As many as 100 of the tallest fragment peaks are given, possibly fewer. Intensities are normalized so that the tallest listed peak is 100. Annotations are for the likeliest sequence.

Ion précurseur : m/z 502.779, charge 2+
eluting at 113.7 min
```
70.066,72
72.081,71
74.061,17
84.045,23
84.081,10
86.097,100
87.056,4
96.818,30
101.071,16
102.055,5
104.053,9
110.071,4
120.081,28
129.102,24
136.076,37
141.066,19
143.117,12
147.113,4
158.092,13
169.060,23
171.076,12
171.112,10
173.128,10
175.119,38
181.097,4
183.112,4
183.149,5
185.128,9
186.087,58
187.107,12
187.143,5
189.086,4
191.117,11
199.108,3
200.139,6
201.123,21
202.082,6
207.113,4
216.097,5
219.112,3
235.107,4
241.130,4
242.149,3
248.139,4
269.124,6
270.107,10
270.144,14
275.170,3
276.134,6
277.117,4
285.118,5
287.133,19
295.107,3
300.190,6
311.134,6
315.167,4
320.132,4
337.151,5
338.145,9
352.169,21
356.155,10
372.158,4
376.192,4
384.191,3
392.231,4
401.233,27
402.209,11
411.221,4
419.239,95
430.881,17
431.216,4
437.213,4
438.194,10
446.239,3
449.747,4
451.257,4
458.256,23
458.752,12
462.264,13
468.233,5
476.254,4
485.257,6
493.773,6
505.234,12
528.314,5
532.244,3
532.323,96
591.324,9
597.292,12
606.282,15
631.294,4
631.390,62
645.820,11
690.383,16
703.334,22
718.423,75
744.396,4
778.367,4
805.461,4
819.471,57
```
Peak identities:
86.10 imm L/I
532.32 y4+
419.24 y3+
718.42 y6+
70.07 imm P
72.08 imm V
631.39 y5+
186.09 b2+
819.47 y7+
175.12 y1+
120.08 imm F
401.23 y7-H2O++
169.06 b2-NH3+
458.26 y8-H2O++
287.13 b3+
74.06 imm T
158.09 a2+
458.75 y8-NH3++
187.11 internal-SV
171.08 internal-TS-H2O
402.21 y3-NH3+
356.16 b4-H2O+
270.11 b3-NH3+
269.12 b3-H2O+
493.77 parent-H2O++
300.19 internal-SVL
216.10 internal-NT
87.06 imm N
189.09 internal-TS
Putative peptide: ANTSVLPFR
How sure: almost certain, 99%
Next best: none
Molecular formula: C45H73N13O13
Residues the ladder does not order: A1-N2, P7-F8

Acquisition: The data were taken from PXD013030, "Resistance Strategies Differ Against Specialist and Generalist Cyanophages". Recorded for this sample: organism: Synechococcus; treatment: cyanophage infection. Digestion enzyme: trypsin. Peptides were fragmented with HCD and the spectra were recorded on Q Exactive.